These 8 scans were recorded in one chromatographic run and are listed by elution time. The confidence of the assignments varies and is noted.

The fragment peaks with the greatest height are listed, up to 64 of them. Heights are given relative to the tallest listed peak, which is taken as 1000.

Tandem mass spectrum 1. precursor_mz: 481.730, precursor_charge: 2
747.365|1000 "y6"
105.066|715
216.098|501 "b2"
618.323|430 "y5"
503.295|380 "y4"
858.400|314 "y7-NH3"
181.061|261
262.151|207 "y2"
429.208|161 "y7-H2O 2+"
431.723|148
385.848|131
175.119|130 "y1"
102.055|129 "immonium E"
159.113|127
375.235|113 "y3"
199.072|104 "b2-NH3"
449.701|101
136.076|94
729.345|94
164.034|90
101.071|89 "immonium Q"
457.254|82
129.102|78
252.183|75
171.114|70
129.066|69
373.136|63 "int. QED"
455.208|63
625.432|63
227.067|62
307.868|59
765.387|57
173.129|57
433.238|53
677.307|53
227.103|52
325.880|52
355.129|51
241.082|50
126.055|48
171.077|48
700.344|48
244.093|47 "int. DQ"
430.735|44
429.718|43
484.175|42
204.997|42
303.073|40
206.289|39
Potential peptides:
#1 SQEDQLSR, very strong

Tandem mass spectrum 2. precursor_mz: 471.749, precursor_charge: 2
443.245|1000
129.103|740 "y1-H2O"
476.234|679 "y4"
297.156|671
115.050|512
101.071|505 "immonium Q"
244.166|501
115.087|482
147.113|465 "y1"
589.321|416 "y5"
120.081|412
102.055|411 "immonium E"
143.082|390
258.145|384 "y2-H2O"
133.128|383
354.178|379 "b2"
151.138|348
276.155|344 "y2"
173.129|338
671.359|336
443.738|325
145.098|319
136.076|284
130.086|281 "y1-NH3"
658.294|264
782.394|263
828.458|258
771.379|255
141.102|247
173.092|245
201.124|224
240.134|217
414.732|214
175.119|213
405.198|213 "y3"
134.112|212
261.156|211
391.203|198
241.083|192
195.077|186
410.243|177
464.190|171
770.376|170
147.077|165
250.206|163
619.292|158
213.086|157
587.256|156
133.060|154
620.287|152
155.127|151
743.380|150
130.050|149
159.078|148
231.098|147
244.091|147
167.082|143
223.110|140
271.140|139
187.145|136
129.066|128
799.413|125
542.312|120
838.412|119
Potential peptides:
#1 (pyro)-QK(gg)IAEEK, strong

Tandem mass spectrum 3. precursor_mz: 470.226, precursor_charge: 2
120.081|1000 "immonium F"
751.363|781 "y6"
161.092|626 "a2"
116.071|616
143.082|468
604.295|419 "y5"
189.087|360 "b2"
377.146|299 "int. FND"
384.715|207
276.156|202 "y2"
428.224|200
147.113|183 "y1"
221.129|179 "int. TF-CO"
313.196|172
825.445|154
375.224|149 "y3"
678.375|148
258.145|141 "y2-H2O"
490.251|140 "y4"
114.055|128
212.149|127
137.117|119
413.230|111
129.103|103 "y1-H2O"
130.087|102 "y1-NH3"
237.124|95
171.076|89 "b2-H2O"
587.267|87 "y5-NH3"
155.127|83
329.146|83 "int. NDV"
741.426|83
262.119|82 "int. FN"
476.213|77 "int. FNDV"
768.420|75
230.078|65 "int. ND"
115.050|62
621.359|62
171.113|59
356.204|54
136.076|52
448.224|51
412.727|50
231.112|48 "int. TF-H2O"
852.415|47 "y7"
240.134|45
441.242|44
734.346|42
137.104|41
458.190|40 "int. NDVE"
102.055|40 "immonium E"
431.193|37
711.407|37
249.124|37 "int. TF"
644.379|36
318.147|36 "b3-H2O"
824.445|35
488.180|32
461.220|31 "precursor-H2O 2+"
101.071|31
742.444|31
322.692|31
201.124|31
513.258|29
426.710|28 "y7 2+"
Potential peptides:
#1 STFNDVEK, very strong

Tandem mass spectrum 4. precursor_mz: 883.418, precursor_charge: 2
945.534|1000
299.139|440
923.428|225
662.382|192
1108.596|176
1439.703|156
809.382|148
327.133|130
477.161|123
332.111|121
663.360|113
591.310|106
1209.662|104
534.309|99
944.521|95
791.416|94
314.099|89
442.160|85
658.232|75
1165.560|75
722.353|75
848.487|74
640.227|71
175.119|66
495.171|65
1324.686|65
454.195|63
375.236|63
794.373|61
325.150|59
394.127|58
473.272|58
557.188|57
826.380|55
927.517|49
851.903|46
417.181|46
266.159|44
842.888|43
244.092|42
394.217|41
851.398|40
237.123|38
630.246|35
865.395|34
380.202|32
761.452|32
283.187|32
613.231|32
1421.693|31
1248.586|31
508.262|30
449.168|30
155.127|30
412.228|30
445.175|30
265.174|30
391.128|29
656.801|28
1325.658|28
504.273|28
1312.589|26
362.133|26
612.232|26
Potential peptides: no peptide assigned

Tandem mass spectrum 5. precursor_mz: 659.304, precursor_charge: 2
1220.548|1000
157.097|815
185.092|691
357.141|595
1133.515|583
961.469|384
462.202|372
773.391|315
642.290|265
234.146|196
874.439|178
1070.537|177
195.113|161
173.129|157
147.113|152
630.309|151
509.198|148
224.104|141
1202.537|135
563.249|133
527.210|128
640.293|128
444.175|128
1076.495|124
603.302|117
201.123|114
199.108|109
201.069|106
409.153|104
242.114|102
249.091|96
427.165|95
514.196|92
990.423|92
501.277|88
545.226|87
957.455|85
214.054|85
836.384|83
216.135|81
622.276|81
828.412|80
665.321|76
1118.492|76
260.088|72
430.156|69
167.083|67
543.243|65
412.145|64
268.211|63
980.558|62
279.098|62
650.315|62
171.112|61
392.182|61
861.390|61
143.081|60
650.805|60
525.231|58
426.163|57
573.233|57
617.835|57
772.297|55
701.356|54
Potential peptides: none found

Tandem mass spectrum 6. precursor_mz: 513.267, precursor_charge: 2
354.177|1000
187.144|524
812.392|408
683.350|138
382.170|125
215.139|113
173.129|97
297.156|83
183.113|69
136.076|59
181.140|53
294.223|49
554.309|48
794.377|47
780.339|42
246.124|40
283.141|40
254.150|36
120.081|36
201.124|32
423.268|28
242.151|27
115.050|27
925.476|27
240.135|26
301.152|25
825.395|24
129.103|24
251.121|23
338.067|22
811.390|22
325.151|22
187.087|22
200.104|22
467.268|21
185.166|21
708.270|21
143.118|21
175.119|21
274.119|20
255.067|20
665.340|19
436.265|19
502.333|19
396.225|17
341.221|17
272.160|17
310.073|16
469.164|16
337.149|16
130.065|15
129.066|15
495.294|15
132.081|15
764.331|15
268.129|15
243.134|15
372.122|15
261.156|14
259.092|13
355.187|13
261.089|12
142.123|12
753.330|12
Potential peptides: unidentified

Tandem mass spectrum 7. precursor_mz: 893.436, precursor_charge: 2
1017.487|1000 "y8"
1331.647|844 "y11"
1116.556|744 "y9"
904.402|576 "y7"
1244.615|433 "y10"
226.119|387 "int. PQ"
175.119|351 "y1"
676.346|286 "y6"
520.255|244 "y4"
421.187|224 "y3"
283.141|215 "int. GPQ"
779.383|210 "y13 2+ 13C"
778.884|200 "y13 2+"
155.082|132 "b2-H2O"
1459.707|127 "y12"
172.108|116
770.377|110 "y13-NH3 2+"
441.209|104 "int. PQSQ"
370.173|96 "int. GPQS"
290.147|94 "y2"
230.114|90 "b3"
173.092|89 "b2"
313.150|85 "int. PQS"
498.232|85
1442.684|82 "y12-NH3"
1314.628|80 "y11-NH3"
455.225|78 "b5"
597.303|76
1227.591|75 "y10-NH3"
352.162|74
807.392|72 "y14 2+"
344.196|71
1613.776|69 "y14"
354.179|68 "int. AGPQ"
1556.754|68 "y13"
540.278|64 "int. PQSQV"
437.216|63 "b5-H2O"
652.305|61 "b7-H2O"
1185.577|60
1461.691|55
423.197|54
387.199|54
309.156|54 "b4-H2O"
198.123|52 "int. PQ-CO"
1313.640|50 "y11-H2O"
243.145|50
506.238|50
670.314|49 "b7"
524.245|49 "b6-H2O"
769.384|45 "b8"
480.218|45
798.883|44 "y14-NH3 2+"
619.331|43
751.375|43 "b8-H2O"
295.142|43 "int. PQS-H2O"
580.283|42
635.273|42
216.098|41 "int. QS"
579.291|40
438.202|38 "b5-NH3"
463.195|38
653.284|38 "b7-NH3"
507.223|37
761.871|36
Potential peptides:
#1 TAGPQSQVLC[+125.0477]GVVMDR, strong

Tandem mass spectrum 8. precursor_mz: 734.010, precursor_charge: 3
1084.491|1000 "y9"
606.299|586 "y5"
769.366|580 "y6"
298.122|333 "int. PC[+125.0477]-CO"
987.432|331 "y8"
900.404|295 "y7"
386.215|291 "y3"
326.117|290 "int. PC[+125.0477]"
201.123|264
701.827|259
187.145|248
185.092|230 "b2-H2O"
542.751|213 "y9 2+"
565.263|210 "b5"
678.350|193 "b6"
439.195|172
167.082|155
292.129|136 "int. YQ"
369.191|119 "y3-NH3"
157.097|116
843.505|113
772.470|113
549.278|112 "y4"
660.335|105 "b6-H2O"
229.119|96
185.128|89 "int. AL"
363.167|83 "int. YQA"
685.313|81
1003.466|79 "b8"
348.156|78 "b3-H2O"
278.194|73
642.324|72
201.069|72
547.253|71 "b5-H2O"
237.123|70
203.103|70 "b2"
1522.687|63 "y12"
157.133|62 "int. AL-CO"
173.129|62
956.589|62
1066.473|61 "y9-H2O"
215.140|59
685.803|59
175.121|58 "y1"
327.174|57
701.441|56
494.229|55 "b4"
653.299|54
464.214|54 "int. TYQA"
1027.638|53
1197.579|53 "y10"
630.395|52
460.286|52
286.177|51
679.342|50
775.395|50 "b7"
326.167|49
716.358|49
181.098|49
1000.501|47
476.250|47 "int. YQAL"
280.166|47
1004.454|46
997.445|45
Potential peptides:
#1 TTYQALPC[+125.0477]LPSMYGYPNR, strong

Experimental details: Biological source: Homo sapiens. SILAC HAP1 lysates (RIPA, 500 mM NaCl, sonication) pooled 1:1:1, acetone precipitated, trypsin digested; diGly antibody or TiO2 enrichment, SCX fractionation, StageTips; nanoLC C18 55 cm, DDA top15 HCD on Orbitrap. Recorded for this sample: strain: HAP1; material: cells; dose: 5 µM; time: 4 hours; extract: diGly (ubiquitin remnant) peptide enrichment. Proteins were proteolysed with trypsin. Note that the data were acquired on Q Exactive Plus with HCD fragmentation.